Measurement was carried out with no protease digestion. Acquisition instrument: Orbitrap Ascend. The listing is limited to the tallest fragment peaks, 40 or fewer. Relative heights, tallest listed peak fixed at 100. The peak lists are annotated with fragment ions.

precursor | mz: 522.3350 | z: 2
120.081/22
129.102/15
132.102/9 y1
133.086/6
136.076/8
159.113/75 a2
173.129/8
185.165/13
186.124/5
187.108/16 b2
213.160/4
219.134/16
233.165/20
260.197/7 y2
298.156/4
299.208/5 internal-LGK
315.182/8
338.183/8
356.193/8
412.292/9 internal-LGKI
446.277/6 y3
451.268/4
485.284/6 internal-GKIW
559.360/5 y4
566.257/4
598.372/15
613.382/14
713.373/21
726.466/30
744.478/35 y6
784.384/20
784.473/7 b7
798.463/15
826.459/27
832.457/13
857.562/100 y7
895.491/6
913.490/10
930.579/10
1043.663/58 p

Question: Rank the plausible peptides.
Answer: SVLGKIWKL
Estimated confidence: very high